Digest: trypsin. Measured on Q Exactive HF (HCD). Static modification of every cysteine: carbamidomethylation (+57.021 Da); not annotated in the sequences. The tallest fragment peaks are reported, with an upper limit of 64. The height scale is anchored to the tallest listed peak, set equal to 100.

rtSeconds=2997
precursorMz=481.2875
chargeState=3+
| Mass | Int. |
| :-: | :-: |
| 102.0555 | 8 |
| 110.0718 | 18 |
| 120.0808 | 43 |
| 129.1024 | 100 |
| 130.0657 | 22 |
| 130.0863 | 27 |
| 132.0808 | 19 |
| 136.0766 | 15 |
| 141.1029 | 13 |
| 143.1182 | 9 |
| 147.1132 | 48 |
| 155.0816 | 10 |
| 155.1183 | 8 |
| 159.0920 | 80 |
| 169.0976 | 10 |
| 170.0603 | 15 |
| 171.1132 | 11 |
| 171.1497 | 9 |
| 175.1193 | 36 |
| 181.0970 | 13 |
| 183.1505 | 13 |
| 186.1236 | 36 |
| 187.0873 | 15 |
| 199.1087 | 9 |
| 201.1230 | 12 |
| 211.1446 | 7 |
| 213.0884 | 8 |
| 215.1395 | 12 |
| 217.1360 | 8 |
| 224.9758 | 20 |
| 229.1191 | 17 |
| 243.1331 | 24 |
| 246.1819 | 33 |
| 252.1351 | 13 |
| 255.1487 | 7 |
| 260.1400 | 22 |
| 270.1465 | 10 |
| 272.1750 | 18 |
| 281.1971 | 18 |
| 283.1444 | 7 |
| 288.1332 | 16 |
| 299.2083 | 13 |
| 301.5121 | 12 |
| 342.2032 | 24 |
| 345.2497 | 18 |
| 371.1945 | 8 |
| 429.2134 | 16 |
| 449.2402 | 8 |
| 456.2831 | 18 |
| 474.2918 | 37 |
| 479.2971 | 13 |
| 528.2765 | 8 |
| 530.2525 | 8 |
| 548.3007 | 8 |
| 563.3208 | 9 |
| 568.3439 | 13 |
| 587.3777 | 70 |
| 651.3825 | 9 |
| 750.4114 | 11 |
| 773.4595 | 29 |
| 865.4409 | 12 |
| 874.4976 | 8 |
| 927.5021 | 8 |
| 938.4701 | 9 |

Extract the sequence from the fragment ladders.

Precursor m/z 481.2875 at 3+ works out to 1440.841 Da neutral mass.

y ladder from the C-terminus, baseline water + proton = 19.018:
y1 147.1132: +128.0954 = K
y2 246.1819: +99.0687 = V
y3 345.2497: +99.0678 = V
y4 474.2918: +129.0421 = E
y5 587.3777: +113.0859 = L/I
y6 773.4595: +186.0818 = W
y7 874.4976: +101.0381 = T
From the final y ion to the whole peptide (MH+): 567.35 = a stretch that the mass alone does not identify

b ladder, read from the N-terminal end, beginning with a proton (1.007):
b2 186.1236: +185.1163 = possibly G + K
b3 299.2083: +113.0847 = L/I
b(n) 568.3439: +269.1356 = a stretch that the mass alone does not identify

So far the sequence reads [185.1163]L[269.1356]TWLEVVK, with masses in place of the unread parts. L = Leu or Ile.

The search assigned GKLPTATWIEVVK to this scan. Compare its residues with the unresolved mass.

Gap 185.1163 -> GK (185.116)
Gap 269.1356 -> PTA (269.138)
Calculated mass 1440.834 Da; observed 1440.841 Da.

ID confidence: 99%
Fragment annotation: 102.0555 is E immonium; 129.1024 is y1-H2O; 130.0863 is y1-NH3; 141.1029 is b3-H2O++; 147.1132 is y1; 159.0920 is W immonium; 169.0976 is b2-NH3; 171.1132 is int PT-CO; 181.0970 is int PT-H2O; 183.1505 is int LP-CO; 186.1236 is b2; 199.1087 is int PT; 201.1230 is int EV-CO; 211.1446 is int LP; 215.1395 is int IE-CO; 229.1191 is int EV; 243.1331 is int IE; 246.1819 is y2; 252.1351 is int PTA-H2O; 260.1400 is int TW-CO; 270.1465 is int PTA; 281.1971 is b3-H2O; 288.1332 is int TW; 299.2083 is b3; 342.2032 is int IEV; 345.2497 is y3; 371.1945 is int PTAT; 429.2134 is int WIE; 456.2831 is y4-H2O; 474.2918 is y4; 479.2971 is b5-H2O; 563.3208 is y10-H2O++; 568.3439 is b6; 587.3777 is y5; 651.3825 is b7-H2O; 773.4595 is y6; 874.4976 is y7